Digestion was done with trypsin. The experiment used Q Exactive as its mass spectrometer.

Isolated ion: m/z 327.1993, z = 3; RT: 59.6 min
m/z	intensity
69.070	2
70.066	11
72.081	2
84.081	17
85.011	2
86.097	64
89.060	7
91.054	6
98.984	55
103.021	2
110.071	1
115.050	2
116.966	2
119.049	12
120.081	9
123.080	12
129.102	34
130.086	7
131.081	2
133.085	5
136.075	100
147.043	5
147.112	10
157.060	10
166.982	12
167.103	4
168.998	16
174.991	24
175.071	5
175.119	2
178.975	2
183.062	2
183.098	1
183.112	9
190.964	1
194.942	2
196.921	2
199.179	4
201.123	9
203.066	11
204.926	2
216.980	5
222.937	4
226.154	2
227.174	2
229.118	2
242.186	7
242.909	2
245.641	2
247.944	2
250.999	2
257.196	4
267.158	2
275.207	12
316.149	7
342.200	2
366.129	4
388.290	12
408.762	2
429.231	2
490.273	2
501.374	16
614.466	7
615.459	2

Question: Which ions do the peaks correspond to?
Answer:
| m/z | ion |
|---|---|
| 84.08 | immonium K-NH3 |
| 86.10 | immonium L/I |
| 129.10 | y1-H2O |
| 130.09 | y1-NH3 |
| 136.08 | immonium Y |
| 147.11 | y1 |
| 257.20 | y2-H2O |
| 275.21 | y2 |
| 316.15 | int(SDI) |
| 342.20 | int(DIL) |
| 366.13 | b3 |
| 388.29 | y3 |
| 408.76 | y7²⁺ |
| 429.23 | int(SDIL) |
| 501.37 | y4 |

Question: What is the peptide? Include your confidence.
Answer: YSDILLKK [almost certain]

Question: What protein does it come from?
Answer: Cell division control protein 53 (CDC53, Q12018), residues 442 to 449.

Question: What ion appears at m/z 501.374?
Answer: You are looking at y4 at m/z 501.374, which corresponds to the last 4 residues (LLKK), charge 1+.